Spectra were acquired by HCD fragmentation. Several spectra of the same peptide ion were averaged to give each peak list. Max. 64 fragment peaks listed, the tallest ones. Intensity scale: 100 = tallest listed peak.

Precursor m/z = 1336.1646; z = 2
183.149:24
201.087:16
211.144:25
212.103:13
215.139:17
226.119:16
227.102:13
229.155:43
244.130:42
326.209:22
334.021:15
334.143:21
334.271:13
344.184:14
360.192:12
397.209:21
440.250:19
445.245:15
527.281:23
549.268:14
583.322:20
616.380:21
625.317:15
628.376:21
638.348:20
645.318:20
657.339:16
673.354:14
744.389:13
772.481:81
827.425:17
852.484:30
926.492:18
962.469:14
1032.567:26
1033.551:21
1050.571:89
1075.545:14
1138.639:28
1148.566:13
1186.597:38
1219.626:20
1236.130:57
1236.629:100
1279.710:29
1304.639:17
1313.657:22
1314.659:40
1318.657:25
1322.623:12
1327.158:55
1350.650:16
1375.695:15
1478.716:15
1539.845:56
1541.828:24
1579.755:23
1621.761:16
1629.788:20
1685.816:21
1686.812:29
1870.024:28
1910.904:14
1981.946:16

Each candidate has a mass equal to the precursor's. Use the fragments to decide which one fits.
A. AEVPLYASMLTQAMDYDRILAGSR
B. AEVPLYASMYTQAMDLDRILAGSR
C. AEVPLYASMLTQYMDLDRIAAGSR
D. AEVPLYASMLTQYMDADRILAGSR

A fits best.

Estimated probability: 99%
Annotation:
201.087 → b2
397.209 → b4
445.245 → internal-PLYA
616.380 → y6
673.354 → b6
744.389 → b7
772.481 → y7
962.469 → b9
1032.567 → y9-H2O
1033.551 → y9-NH3
1050.571 → y9
1075.545 → b10
1148.566 → y10-NH3
1186.597 → y21(2+)
1236.130 → y22(2+)
1236.629 → y22(2+) iso1
1304.639 → b12
1327.158 → parent-H2O(2+)
1350.650 → y12-NH3
1375.695 → b13
1478.716 → y13-NH3
1579.755 → y14-NH3
1621.761 → b15
1910.904 → y17-NH3
1981.946 → y18-NH3